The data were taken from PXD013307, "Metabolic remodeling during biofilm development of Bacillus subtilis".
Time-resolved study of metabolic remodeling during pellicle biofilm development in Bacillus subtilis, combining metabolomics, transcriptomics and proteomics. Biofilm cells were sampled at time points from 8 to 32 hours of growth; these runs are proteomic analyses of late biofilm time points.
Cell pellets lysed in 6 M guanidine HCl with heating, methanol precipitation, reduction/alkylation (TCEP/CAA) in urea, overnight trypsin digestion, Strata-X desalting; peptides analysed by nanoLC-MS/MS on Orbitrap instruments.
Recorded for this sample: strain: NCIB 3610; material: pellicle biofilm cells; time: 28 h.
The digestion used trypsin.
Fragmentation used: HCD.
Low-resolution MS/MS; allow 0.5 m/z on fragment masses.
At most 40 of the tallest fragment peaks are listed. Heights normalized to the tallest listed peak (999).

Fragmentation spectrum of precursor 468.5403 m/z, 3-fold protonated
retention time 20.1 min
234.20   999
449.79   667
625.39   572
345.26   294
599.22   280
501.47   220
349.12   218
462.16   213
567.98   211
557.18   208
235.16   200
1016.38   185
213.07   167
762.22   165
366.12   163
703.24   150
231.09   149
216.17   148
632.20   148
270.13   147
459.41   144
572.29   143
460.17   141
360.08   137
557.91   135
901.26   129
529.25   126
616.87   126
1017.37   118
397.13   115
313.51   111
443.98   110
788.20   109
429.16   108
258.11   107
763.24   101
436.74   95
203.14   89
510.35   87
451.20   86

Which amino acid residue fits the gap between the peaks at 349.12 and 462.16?
Gap: 113.04 | Match: leucine or isoleucine (L/I) | Residue mass: 113.08

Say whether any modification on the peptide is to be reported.
No.

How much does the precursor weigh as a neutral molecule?
1402.599 Da, found by subtracting 1.00728 from the m/z and multiplying the difference by 3.

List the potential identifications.
1) GPDDEQYHIDSK 0.99

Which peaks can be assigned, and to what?
234.20 [y2], 449.79 [y11^3], 625.39 [y10^2], 599.22 [y5], 349.12 [y3], 462.16 [y4], 567.98 [y9^2], 762.22 [y6], 216.17 [y2-H2O], 270.13 [b3], 763.24 [y6 13C], 510.35 [y8^2]